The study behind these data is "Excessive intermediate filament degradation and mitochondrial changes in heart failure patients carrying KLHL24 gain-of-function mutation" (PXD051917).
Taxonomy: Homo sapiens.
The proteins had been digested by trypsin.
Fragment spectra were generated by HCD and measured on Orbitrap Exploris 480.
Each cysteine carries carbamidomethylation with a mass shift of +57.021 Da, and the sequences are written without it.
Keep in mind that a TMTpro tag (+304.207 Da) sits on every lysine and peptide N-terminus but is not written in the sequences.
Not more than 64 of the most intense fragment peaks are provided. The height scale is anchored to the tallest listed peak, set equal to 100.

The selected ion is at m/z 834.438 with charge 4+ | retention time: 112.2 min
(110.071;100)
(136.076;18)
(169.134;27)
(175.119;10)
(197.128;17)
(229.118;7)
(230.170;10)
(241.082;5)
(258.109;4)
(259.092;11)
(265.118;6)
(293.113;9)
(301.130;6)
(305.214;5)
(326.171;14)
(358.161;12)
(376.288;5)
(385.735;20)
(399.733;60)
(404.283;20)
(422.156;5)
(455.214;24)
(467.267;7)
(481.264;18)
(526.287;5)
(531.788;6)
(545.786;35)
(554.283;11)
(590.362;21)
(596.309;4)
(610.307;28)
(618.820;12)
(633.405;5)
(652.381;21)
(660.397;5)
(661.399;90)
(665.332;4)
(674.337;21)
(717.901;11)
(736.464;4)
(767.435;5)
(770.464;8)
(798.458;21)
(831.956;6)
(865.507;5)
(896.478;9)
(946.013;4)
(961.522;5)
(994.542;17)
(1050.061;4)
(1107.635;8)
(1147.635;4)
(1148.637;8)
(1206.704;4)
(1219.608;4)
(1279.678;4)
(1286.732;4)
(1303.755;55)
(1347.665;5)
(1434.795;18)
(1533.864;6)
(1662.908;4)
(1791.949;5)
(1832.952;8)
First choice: VWAHYEEQPVEEVMPVLEEKER - 0.99
Chemical formula: C138[13C]14H234N32[15N]4O45S | Theoretical neutral mass: 3333.7201 Da | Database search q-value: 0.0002 | Protein match: Staphylococcal nuclease domain-containing protein 1 (SND1, Q7KZF4) | Observed mass: 3333.723 Da | Stretches of unproven order: K20-E21
Peak identities:
mz,ion
110.071,H immonium
136.076,Y immonium
169.134,int PV-CO
175.119,y1
197.128,int PV
229.118,int VE
241.082,int EE-H2O
258.109,int EQ
259.092,int EE
265.118,int YE-CO
293.113,int YE
301.130,int HY
305.214,intact tag
326.171,int PVE
358.161,int VEE
376.288,a1
399.733,b4++
404.283,b1
422.156,int YEE
455.214,int PVEE
481.264,b5++
545.786,b6++
554.283,int PVEEV
590.362,b2
610.307,b7++
633.405,a3
652.381,y8++
661.399,b3
665.332,b8-H2O++
674.337,b8++
717.901,y9++
736.464,y3
767.435,y10++
770.464,a4
798.458,b4
831.956,y11++
865.507,y4
896.478,y12++
946.013,y13++
961.522,b5
994.542,y5
1050.061,y15-NH3++
1107.635,y6
1206.704,y7
1219.608,b7
1286.732,y8-NH3
1303.755,y8
1347.665,b8
1434.795,y9
1533.864,y10
1662.908,y11
1791.949,y12